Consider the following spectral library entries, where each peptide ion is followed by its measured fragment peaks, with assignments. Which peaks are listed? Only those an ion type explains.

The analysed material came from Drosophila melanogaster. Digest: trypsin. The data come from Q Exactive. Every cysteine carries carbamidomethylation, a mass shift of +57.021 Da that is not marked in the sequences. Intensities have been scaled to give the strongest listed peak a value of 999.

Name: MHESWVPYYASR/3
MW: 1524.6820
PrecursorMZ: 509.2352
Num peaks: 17
102.055 28 imm E
110.072 139 imm H
136.076 318 imm Y
175.119 129 y1
269.106 182 b2
333.188 80 y3
398.150 91 b3
485.179 49 b4
496.251 432 y4
642.283 32 y5-NH3
643.266 164 a5
653.251 63 b5-H2O
659.316 309 y5
671.262 81 b5
739.339 45 y6-NH3
756.363 999 y6
770.318 50 b6
Reliability: very strong

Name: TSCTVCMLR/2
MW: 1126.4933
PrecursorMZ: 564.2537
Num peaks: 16
133.043 496 imm C(cam)
161.092 500 a2
171.076 174 b2-H2O
175.119 327 y1
189.087 386 b2
248.070 49 int SC
288.204 77 y2
331.108 166 b3-H2O
419.244 147 y3
461.705 49 y7-NH3++
470.216 56 y7++
579.274 960 y4
678.340 785 y5
779.386 999 y6
939.420 623 y7
940.423 625 y7 13C
Reliability: very strong

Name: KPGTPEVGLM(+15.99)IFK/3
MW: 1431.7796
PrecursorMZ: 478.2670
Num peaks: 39
102.055 71 imm E
104.053 42 imm M
120.081 245 imm F
129.102 247 y1-H2O
130.086 128 y1-NH3
143.118 219 int GL-CO
147.112 206 y1
155.081 36 int PG
171.113 68 int GL
226.155 92 b2
227.102 224 int PE
233.132 38 int LM(+15.99)-CO
238.118 45 int PGT-H2O
256.129 113 int PGT
261.125 42 int LM(+15.99)
276.171 35 y2-H2O
294.181 310 y2
318.148 222 int GLM(+15.99)
326.173 41 int PEV
366.212 200 b4-H2O
384.224 530 b4
407.264 153 y3
408.195 30 int M(+15.99)IF
431.235 44 int GLM(+15.99)I
481.276 33 b5
482.222 72 int PGTPE
490.299 111 y4-CH4SO
554.300 255 y4
582.322 53 a6
592.308 128 b6-H2O
603.385 67 y5-CH4SO
610.319 999 b6
660.406 598 y6-CH4SO
709.385 52 b7
724.405 721 y6
748.397 31 b8-H2O
759.470 176 y7-CH4SO
766.401 42 b8
823.467 254 y7
Reliability: very strong

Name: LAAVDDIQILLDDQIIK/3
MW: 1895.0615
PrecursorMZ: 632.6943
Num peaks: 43
101.070 167 imm Q
129.102 62 y1-H2O
130.086 58 y1-NH3
143.118 80 int AV-CO
147.112 151 y1
157.133 220 a2
171.113 75 int AV
185.128 287 b2
199.180 118 int IL-CO
214.154 46 int IQ-CO
227.175 87 int IL
229.118 60 int DI
231.061 46 int DD
242.149 107 int IQ
244.092 80 int DQ
256.165 163 b3
260.197 111 y2
327.238 74 a4
344.144 85 int DDI
355.233 111 b4
357.175 101 int DIQ
359.118 166 int DDQ
373.280 75 y3
401.167 122 int AVDD
470.261 110 b5
472.203 384 int DDIQ
501.341 108 y4
557.289 85 a6
567.272 156 b6-H2O
585.286 703 b6
616.365 207 y5
670.372 96 a7
680.356 59 b7-H2O
698.373 352 b7
731.395 690 y6
808.423 49 b8-H2O
826.427 437 b8
844.474 999 y7
939.509 160 b9
957.561 794 y8
1052.598 31 b10
1070.644 360 y9
1198.704 33 y10
Reliability: very strong